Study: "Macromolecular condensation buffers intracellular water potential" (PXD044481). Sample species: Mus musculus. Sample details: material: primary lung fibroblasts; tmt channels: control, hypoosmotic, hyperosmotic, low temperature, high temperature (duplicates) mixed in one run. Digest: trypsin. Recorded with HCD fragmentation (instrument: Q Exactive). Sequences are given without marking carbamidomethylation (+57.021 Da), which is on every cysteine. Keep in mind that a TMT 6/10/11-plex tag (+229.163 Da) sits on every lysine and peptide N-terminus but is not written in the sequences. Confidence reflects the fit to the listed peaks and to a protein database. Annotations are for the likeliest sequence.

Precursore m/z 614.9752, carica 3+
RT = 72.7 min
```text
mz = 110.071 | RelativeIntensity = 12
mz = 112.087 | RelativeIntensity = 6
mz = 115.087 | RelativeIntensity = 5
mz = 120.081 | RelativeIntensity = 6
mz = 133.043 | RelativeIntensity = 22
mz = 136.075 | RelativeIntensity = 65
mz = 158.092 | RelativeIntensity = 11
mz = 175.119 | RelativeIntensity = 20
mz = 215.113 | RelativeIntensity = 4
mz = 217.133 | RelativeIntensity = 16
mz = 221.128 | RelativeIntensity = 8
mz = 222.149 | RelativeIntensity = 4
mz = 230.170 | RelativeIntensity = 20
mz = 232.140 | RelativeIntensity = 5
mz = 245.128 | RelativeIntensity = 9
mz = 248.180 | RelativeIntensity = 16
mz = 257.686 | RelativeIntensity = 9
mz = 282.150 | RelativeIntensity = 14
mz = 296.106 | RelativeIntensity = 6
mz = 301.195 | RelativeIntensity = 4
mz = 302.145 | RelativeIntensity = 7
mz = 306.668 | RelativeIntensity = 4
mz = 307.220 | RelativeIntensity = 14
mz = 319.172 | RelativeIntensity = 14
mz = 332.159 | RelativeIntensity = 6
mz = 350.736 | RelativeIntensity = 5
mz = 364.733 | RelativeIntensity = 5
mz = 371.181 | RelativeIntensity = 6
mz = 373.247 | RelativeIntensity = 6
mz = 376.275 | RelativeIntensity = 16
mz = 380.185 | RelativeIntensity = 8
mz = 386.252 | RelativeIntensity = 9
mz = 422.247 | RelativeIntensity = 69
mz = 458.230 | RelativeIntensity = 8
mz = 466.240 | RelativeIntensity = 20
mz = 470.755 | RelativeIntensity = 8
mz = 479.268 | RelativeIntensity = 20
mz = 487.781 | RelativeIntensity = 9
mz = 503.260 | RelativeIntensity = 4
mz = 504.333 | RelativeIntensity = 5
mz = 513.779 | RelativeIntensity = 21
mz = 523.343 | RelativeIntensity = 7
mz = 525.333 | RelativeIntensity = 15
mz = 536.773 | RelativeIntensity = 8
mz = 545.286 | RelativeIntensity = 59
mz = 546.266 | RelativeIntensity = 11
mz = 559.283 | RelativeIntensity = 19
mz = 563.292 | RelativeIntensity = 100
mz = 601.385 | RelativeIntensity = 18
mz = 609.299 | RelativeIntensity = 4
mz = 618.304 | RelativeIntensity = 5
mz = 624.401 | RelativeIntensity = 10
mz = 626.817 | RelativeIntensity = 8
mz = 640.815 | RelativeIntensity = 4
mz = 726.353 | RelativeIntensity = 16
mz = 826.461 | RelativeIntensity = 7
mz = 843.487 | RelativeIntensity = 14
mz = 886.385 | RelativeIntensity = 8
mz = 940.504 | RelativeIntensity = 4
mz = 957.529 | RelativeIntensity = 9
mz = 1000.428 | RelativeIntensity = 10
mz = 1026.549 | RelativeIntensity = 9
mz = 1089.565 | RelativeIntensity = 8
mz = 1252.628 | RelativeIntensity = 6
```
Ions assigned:
175.12 y1
232.14 y2
319.17 y3
466.24 y4
563.29 y5
282.15 y5++
726.35 y6
886.39 y7
1000.43 y8
222.15 b2++
364.73 b5++
843.49 b6
422.25 b6++
957.53 b7
479.27 b7++
559.28 b8++
640.82 b9++
158.09 y1-NH3
215.11 y2-NH3
302.15 y3-NH3
545.29 y5-H2O
546.27 y5-NH3
525.33 b3-NH3
624.40 b4-NH3
826.46 b6-NH3
940.50 b7-NH3
470.76 b7-NH3++
609.30 precursor-NH3+++
217.13 internal-PF-CO
245.13 internal-PF
332.16 internal-PFS
112.09 Imm-R-NH3
120.08 Imm-F
133.04 Imm-C(cam)
136.08 Imm-Y
230.17 intact tag
Interpretation: RGVVSDNCYPFSGR - confident, 99%
Modified residues: only the fixed ones; Molecular formula: C76[13C]4H124N23[15N]O24S; Precursor error: -0.4 ppm; Matched intensity: 72%; Source protein: Tubulointerstitial nephritis antigen-like (Tinagl1, Q99JR5); Location: 284-297; Species: Mus musculus; Neutral mass: 1841.904 Da; Residues whose order the peaks leave open: R1-G2, V3-S5